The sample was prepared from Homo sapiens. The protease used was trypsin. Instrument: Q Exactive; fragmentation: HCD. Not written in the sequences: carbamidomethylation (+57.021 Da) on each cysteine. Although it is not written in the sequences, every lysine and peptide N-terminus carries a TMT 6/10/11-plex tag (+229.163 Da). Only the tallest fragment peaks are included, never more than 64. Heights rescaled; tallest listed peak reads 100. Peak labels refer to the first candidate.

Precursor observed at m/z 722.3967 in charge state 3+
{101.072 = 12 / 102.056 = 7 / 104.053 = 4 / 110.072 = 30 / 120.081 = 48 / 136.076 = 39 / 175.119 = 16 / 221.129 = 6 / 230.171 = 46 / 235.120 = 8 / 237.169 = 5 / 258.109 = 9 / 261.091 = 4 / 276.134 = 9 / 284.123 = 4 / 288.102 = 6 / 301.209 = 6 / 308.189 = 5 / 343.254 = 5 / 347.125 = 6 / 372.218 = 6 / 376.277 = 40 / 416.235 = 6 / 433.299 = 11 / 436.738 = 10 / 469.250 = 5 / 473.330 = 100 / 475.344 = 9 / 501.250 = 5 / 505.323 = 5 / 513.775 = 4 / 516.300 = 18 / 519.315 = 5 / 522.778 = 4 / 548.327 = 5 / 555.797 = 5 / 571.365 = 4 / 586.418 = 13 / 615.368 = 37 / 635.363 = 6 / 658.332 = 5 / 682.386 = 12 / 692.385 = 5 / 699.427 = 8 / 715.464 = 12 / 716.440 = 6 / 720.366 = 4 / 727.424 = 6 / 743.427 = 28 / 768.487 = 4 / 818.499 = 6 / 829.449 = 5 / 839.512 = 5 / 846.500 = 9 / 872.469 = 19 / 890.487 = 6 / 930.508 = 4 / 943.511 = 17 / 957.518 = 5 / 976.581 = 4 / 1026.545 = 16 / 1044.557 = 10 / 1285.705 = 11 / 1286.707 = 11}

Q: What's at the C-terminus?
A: The residue is lysine (K).

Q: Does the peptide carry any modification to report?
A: No, none.

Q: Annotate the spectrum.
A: 376.277 is y1 +K, 473.330 is y2 +P, 237.169 is y2 2+, 586.418 is y3 +L, 715.464 is y4 +E, 846.500 is y5 +M, 301.209 is b1 +A, 516.300 is b3 +NT, 615.368 is b4 +V, 743.427 is b5 +Q, 872.469 is b6 +E, 943.511 is b7 +A, 1044.557 is b8 +T, 1026.545 is b8-H2O, 258.109 is internal QE, 261.091 is internal ME, 276.134 is internal FQ, 101.072 is Q immonium, 102.056 is E immonium, 104.053 is M immonium, 120.081 is F immonium, 230.171 is intact tag

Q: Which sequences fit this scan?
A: ANTVQEATFQMELPK (confident)

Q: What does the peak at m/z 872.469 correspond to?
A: mz=872.469; ion=b6; description=the first 6 residues (ANTVQE), charge 1+

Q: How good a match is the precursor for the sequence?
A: The m/z calculates to 722.3941, so the error is +3.6 ppm.